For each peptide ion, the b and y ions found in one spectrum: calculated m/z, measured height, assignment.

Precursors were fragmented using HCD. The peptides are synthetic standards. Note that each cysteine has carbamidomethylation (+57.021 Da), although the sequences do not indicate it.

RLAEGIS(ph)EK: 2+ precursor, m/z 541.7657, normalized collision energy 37
[147.11, 89] y1,
[270.19, 7] b2,
[276.16, 11] y2,
[341.23, 17] b3,
[470.27, 75] b4,
[527.29, 100] b5,
[640.38, 54] b6

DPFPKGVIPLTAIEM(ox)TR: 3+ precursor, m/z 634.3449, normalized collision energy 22
[175.12, 1] y1,
[213.09, 1] b2,
[276.17, 4] y2,
[333.17, 11] y5^2+,
[360.16, 6] b3,
[368.69, 10] y6^2+,
[419.21, 31] y7^2+,
[423.20, 14] y3,
[427.74, 7] b8^2+,
[476.27, 48] b9^2+,
[524.28, 100] y9^2+,
[532.81, 27] b10^2+,
[552.24, 66] y4,
[580.82, 6] y10^2+,
[583.33, 44] b11^2+,
[618.85, 33] b12^2+,
[665.33, 71] y5,
[675.40, 12] b13^2+,
[736.37, 52] y6,
[739.92, 3] b14^2+,
[741.39, 16] b7,
[771.44, 10] y14^2+,
[813.43, 4] b15^2+,
[837.41, 69] y7,
[844.97, 1] y15^2+,
[854.48, 86] b8,
[950.50, 10] y8,
[951.53, 4] b9,
[1047.55, 17] y9,
[1064.61, 22] b10,
[1165.66, 6] b11,
[1236.70, 9] b12

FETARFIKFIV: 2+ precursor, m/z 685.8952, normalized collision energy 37
[118.09, 7] y1,
[231.17, 29] y2,
[277.12, 42] b2,
[378.17, 6] b3,
[497.28, 9] b8^2+,
[570.81, 76] b9^2+,
[605.30, 21] b5,
[627.36, 13] b10^2+,
[752.37, 27] b6,
[865.46, 58] b7,
[993.55, 100] b8,
[1094.67, 14] y9,
[1140.62, 19] b9,
[1223.71, 6] y10

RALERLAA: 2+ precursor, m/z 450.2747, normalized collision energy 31
[161.09, 37] y2,
[228.15, 6] b2,
[313.69, 85] b5^2+,
[341.23, 28] b3,
[370.23, 16] b6^2+,
[405.75, 32] b7^2+,
[430.28, 29] y4,
[470.27, 52] b4,
[559.32, 17] y5,
[672.40, 61] y6,
[743.44, 100] y7

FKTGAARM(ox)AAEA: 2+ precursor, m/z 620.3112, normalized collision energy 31
[219.10, 3] y2,
[276.17, 68] b2,
[377.22, 13] b3,
[475.75, 5] b9^2+,
[511.27, 14] b10^2+,
[546.78, 20] y11^2+,
[575.79, 26] b11^2+,
[664.31, 3] y6,
[735.35, 9] y7,
[806.38, 6] y8,
[863.40, 31] y9,
[964.45, 100] y10,
[1021.52, 6] b10

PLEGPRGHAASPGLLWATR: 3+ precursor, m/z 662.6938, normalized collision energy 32
[175.12, 52] y1,
[211.14, 27] b2,
[340.19, 14] b3,
[422.72, 36] b8^2+,
[457.27, 37] y8^2+,
[458.24, 41] b9^2+,
[493.76, 41] b10^2+,
[494.26, 18] b5,
[533.28, 31] y4,
[537.28, 35] b11^2+,
[614.32, 20] b13^2+,
[640.35, 17] y12^2+,
[646.37, 48] y5,
[759.45, 17] y6,
[816.47, 39] y7,
[823.95, 48] y16^2+,
[844.44, 19] b8,
[855.96, 20] b17^2+,
[888.47, 80] y17^2+,
[913.53, 100] y8,
[945.01, 96] y18^2+,
[986.52, 14] b10,
[1000.56, 53] y9,
[1071.59, 16] y10,
[1073.55, 20] b11

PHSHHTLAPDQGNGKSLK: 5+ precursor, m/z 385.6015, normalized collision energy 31
[147.11, 55] y1,
[159.11, 8] y4^3+,
[230.11, 9] b4^2+,
[235.12, 52] b2,
[260.20, 16] y2,
[266.68, 4] y5^2+,
[298.64, 27] b5^2+,
[322.15, 4] b3,
[323.70, 9] y6^2+,
[347.23, 35] y3,
[348.52, 4] y10^3+,
[349.16, 100] b6^2+,
[352.21, 24] y7^2+,
[405.70, 63] b7^2+,
[416.24, 12] y8^2+,
[441.22, 66] b8^2+,
[459.21, 18] b4,
[473.75, 14] y9^2+,
[475.32, 4] y4,
[522.28, 12] y10^2+,
[532.35, 37] y5,
[596.27, 8] b5,
[646.39, 11] y6,
[697.32, 10] b6,
[703.41, 42] y7,
[831.47, 7] y8,
[881.44, 3] b8,
[946.50, 4] y9

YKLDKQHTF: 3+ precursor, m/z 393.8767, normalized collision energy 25
[166.09, 37] y1,
[260.64, 2] b4^2+,
[267.13, 35] y2,
[292.17, 22] b2,
[324.69, 3] b5^2+,
[330.68, 15] y5^2+,
[404.19, 8] y3,
[405.25, 7] b3,
[444.73, 91] y7^2+,
[457.25, 29] b7^2+,
[507.77, 32] b8^2+,
[508.78, 100] y8^2+,
[520.28, 12] b4,
[532.25, 8] y4,
[648.37, 3] b5,
[660.35, 7] y5,
[775.37, 11] y6,
[888.46, 4] y7

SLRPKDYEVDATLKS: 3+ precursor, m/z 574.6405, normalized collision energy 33
[106.05, 12] y1,
[201.12, 50] b2,
[234.14, 100] y2,
[347.23, 12] y3,
[349.20, 38] b6^2+,
[357.22, 100] b3,
[430.73, 38] b7^2+,
[495.26, 50] b8^2+,
[519.31, 25] y5,
[544.79, 50] b9^2+,
[582.37, 25] b5,
[602.30, 62] b10^2+,
[634.34, 50] y6,
[637.82, 38] b11^2+,
[688.35, 25] b12^2+,
[697.40, 62] b6,
[733.41, 38] y7,
[860.46, 12] b7,
[862.45, 12] y8,
[989.51, 38] b8

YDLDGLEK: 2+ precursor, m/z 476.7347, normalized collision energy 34
[147.11, 41] y1,
[276.16, 41] y2,
[279.10, 49] b2,
[389.24, 13] y3,
[446.26, 53] y4,
[561.29, 100] y5,
[674.37, 82] y6,
[789.40, 65] y7

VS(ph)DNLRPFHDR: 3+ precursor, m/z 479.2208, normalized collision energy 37
[175.12, 100] y1,
[214.11, 3] y3^2+,
[290.15, 8] y2,
[336.17, 8] y5^2+,
[414.22, 11] y6^2+,
[427.20, 12] y3,
[470.76, 15] y7^2+,
[527.78, 68] y8^2+,
[574.27, 7] y4,
[585.29, 16] y9^2+,
[671.33, 80] y5

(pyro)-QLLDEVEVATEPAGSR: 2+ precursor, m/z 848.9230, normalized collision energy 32
[175.12, 9] y1,
[262.15, 2] y2,
[319.17, 4] y3,
[338.21, 31] b3,
[453.23, 56] b4,
[487.26, 94] y5,
[582.28, 76] b5,
[616.30, 25] y6,
[681.35, 37] b6,
[717.35, 48] y7,
[788.39, 100] y8,
[810.39, 21] b7,
[887.46, 54] y9,
[909.46, 4] b8,
[980.49, 2] b9,
[1016.50, 82] y10,
[1115.57, 22] y11,
[1244.61, 3] y12,
[1359.64, 3] y13